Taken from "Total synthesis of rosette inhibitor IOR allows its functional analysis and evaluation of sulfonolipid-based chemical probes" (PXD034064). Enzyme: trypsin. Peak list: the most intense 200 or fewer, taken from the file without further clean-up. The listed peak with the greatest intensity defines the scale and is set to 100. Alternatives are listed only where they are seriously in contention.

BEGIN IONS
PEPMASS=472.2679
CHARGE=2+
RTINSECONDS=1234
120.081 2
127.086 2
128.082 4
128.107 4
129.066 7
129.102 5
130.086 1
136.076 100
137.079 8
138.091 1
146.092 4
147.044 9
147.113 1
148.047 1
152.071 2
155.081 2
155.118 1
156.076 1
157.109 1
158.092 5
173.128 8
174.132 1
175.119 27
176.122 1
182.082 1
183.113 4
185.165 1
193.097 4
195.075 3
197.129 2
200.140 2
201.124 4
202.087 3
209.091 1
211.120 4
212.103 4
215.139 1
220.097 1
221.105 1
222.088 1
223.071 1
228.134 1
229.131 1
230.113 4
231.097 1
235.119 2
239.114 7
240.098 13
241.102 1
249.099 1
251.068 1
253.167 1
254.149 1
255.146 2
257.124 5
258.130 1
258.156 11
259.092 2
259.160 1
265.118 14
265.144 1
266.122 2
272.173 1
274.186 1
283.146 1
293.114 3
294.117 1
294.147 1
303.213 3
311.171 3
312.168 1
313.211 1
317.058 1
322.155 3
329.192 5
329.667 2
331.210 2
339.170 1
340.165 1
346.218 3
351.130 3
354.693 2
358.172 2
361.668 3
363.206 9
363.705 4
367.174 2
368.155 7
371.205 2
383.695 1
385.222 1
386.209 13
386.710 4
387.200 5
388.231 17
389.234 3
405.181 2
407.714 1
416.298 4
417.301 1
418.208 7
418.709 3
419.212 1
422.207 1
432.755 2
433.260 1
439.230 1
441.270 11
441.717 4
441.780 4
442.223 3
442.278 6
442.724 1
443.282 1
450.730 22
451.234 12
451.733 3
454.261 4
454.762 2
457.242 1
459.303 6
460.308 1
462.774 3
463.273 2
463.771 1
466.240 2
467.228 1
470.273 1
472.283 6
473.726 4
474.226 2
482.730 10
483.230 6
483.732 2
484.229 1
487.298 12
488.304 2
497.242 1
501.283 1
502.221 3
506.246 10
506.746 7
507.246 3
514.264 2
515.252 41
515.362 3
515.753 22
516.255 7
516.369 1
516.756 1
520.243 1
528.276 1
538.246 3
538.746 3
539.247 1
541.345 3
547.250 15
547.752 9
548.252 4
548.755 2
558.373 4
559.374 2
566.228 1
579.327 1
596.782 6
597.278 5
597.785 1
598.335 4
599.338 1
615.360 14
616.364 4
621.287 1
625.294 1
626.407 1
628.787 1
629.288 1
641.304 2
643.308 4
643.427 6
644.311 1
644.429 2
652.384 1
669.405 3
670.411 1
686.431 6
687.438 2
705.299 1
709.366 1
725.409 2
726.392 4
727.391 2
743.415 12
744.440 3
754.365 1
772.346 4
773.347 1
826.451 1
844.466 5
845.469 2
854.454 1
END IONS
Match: VTQQVGGVR, 99%
Modified residues: none; Theoretical neutral mass: 942.5247 Da; Taxon: Salpingoeca rosetta; Measured neutral mass: 942.521 Da
Fragment ions:
* 157.109 = y(1)-H2O
* 158.092 = y(1)-NH3
* 173.128 = a(2)
* 174.132 = a(2) M+1
* 175.119 = y(1)
* 176.122 = y(1) M+1
* 183.113 = b(2)-H2O
* 201.124 = b(2)
* 274.186 = y(2)
* 311.171 = b(3)-H2O
* 331.210 = y(3)
* 371.205 = y(4)-NH3
* 388.231 = y(4)
* 389.234 = y(4) M+1
* 439.230 = b(4)-H2O
* 457.242 = b(4)
* 470.273 = y(5)-NH3
* 487.298 = y(5)
* 488.304 = y(5) M+1
* 598.335 = y(6)-NH3
* 599.338 = y(6)-NH3 M+1
* 615.360 = y(6)
* 616.364 = y(6) M+1
* 726.392 = y(7)-NH3
* 727.391 = y(7)-NH3 M+1
* 743.415 = y(7)
* 826.451 = y(8)-H2O
* 844.466 = y(8)
* 845.469 = y(8) M+1